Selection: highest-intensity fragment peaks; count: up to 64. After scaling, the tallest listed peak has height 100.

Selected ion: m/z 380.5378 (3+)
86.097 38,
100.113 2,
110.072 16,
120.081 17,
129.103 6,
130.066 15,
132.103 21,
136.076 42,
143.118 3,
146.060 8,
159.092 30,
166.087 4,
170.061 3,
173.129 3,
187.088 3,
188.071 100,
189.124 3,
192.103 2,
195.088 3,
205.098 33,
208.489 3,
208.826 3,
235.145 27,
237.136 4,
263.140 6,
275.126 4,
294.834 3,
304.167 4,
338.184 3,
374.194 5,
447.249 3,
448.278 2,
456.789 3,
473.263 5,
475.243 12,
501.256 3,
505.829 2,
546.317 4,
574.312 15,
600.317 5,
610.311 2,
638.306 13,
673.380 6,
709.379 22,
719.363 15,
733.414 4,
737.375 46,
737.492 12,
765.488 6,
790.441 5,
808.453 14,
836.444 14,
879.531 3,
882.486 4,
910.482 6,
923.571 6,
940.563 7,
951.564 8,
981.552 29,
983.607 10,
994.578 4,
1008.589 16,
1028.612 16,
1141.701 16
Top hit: VYTVHHVVW, probability 0.95
Modified residues: none | Calculated mass: 1138.5924 Da | Protein: Microtubule-associated serine/threonine-protein kinase 3 (MAST3, O60307) | Organism: Homo sapiens | Neutral mass: 1138.592 Da
Marked peaks: 205.098: y1, 304.167: y2, 263.140: b2, 600.317: b5, 737.375: b6, 836.444: b7, 187.088: y1-H2O, 719.363: b6-H2O, 235.145: a2, 709.379: a6, 808.453: a7, 338.184: int TVH, 374.194: int VHH, 473.263: int VHHV, 475.243: int TVHH, 110.072: H immonium, 136.076: Y immonium, 159.092: W immonium

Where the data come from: The origin of the sample is Homo sapiens. Proteogenomic study of the MHC class I immunopeptidome of primary non-small cell lung cancer tumors, using sample-specific RNA-seq databases to identify MHC I-associated peptides and classify them as mutated or unmutated tumor antigens. All runs are tumor samples from individual patients, some injected twice, with no treatment or control groups. Recorded for this sample: material: lung tumor tissue; clinical group: non-small cell lung carcinoma; extract: MHC class I immunoprecipitation (W6/32), eluted peptides. Protease: none. For these measurements the instrument was orbitrap.